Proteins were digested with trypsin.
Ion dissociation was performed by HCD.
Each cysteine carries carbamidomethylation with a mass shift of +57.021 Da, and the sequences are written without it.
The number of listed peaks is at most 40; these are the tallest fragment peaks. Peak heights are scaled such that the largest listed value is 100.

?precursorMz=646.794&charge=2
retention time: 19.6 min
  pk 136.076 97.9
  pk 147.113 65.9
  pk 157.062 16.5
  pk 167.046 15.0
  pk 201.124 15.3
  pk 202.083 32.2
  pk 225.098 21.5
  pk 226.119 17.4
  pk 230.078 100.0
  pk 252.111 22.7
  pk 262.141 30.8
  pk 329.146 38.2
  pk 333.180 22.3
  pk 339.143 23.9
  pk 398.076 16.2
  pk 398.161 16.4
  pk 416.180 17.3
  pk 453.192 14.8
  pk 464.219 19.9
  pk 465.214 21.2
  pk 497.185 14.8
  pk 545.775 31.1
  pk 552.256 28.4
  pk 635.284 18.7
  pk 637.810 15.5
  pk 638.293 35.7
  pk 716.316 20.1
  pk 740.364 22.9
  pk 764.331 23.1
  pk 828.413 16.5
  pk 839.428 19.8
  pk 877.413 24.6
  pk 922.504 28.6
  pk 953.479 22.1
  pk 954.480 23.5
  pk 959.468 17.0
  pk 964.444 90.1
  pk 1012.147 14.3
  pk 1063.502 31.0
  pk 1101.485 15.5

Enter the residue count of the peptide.
A total of 11 residues.

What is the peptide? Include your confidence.
1. NDVSLENNMEK 99%

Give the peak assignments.
mz,ion
147.113,y1
635.284,y5
764.331,y6
877.413,y7
964.444,y8
1063.502,y9
230.078,b2
329.146,b3
416.180,b4
202.083,a2
201.124,internal SL

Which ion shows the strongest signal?
For m/z 230.078, the assignment is b2: the first 2 residues (ND), charge 1+.

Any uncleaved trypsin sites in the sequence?
No missed sites.